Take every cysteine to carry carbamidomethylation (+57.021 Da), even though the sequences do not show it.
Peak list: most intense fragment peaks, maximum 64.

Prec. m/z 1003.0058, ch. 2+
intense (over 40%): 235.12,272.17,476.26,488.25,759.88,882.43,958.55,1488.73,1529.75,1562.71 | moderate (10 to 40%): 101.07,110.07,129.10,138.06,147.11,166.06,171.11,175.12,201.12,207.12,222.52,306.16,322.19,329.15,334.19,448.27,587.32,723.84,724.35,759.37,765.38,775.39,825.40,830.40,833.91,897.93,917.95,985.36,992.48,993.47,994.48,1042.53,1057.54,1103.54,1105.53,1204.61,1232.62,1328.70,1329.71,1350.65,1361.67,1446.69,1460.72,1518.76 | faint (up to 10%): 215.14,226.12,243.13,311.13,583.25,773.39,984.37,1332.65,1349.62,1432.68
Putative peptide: VAAPHPAEGAETAEAVELSR (90%)
Error: +2.9 ppm; Intensity explained: 32%; Backbone bonds with an ion: 7 of 19; Protein's organism: Homo sapiens; Neutral mass: 2003.997 Da; Order not shown by the fragments: V1-A2, A7-E8, G9-S19
Fragment matches:
110.07,imm. H
171.11,b2
175.12,y1
306.16,int. APH
329.15,int. AEGA
448.27,a5
476.26,b5
765.38,y15++
773.39,b8
833.91,y16++
882.43,y17++
917.95,y18++
994.48,precursor-NH3++
1232.62,y12
1432.68,y14
1529.75,y15

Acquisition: The sample originates from Homo sapiens. Sample conditions: material: bladder tissue; method: LC-MS/MS, Q Exactive HF. The method of fragmentation was HCD.